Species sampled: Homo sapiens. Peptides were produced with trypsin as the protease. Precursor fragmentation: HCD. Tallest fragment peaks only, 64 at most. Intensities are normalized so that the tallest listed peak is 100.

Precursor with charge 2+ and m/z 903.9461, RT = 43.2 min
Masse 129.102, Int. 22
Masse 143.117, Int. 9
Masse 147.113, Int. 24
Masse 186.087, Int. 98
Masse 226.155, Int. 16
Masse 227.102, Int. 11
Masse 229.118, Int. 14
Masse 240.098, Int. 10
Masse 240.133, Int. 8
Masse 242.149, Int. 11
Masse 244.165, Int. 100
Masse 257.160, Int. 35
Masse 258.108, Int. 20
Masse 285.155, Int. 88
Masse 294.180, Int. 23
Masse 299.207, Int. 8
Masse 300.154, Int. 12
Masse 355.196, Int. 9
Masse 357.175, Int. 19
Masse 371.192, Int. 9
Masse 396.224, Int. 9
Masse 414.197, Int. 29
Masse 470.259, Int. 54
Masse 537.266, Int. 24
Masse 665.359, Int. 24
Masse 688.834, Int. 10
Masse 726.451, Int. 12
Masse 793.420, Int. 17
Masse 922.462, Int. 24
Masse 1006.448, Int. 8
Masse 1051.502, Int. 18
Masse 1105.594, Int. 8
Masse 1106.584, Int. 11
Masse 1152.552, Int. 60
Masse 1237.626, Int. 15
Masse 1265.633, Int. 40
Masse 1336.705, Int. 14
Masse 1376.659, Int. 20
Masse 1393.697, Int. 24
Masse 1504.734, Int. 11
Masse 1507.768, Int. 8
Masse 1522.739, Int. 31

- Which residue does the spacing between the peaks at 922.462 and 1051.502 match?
  The spacing comes out at 129.040. That corresponds to glutamate (E), residue mass 129.043.

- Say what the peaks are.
  129.102 is y1-H2O, 147.113 is y1, 186.087 is b2, 229.118 is internal VE, 240.098 is internal EQ-H2O, 242.149 is internal QL, 257.160 is a3, 258.108 is internal EQ, 285.155 is b3, 294.180 is y2, 300.154 is internal AVE, 357.175 is internal VEQ, 371.192 is internal EQL, 414.197 is b4, 537.266 is y4, 665.359 is y5, 688.834 is y11-NH3²⁺, 793.420 is y6, 922.462 is y7, 1051.502 is y8, 1152.552 is y9, 1265.633 is y10, 1376.659 is y11-NH3, 1393.697 is y11, 1504.734 is y12-H2O, 1522.739 is y12

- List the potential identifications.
  [+43.0058]-AAVEQLTEEQKNEFK 0.99
Probable second peptide in the scan: KGINTLVTYDMVPEPK, 2+, precursor 902.98. Ions: 244.165 is y2, 299.207 is b3, 470.259 is y4, 726.451 is b7, 1105.594 is b10